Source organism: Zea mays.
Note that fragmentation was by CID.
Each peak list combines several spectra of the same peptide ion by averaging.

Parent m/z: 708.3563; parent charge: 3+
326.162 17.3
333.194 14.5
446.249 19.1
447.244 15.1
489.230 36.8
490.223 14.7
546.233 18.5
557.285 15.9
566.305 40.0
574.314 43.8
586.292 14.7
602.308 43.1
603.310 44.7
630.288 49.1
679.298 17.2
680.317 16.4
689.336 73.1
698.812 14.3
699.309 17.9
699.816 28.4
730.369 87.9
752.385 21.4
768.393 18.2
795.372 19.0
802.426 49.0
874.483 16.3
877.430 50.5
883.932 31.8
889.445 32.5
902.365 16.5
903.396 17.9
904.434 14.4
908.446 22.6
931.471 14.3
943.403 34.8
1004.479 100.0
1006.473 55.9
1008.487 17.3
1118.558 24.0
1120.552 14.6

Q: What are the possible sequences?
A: PVEYLQFELDSLDQN[+0.9840]LAK
Chance of being right: 95%
Close rivals: PVEYLQFELDSLDQ[+0.9840]NLAK (confidence 5%)
The peaks do not settle the modification site.

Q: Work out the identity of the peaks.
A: y4 at 446.25, y5 at 574.31, y6 at 689.34, y7 at 802.43, y8 at 889.45, y9 at 1004.48, b3 at 326.16, b4 at 489.23, b5 at 602.31, b6 at 730.37, b7 at 877.43, b8 at 1006.47, y5-NH3 at 557.29

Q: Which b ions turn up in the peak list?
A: b3, b4, b5, b6, b7 and b8.